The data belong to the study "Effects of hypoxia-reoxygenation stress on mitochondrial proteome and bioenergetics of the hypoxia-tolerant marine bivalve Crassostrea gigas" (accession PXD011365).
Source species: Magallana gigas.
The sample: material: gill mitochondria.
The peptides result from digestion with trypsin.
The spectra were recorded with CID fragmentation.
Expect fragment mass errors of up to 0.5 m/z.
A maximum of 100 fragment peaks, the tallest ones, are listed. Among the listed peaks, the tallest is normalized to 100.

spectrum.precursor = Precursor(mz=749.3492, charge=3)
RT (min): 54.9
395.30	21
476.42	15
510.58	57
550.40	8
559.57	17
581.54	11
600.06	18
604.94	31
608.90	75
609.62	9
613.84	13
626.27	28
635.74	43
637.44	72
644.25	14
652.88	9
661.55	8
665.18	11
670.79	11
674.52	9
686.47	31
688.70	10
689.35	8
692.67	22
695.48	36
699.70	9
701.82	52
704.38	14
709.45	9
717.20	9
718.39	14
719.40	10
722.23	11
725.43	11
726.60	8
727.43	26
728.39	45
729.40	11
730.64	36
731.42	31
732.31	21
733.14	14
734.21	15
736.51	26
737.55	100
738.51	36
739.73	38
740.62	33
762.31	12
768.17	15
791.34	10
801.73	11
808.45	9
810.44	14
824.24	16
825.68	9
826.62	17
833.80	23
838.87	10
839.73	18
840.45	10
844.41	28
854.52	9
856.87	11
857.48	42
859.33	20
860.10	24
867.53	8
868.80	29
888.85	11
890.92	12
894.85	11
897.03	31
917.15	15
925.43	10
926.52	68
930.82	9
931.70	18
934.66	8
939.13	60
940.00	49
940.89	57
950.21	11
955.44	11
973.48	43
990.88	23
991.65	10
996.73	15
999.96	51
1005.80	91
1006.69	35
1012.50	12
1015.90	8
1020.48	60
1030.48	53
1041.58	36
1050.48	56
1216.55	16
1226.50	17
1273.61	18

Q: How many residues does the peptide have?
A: Peptide length = 19 residues.

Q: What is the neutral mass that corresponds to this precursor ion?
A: 2245.026 Da; that is (m/z − 1.00728) times 3.

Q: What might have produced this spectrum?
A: EHTIYTVEGPVYEM(+15.99)ADFTK (confidence 99%)

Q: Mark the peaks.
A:
mz,ion
395.30,y3
608.90,y10^2
613.84,b11^2
637.44,y11^2
695.48,b12^2
701.82,y12^2
727.43,b6-18
728.39,y6
729.40,y6 iso1
844.41,b7
857.48,y7
926.52,b16^2
973.48,b8
999.96,b17^2
1012.50,b9-18
1020.48,y8
1030.48,b9
1050.48,b18^2
1216.55,y10
1273.61,y11

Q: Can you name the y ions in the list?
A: y3, y6, y7, y8, y10, y11 and y12.

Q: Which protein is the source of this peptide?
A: Cytochrome b-c1 complex subunit 2, mitochondrial (A0A8W8MH45), residues 112 to 130; number of other genes with the same peptide: 3.

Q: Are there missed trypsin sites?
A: None were missed.

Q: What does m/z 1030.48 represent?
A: Identity of m/z 1030.48: b9 - the first 9 residues (EHTIYTVEG), charge 1+.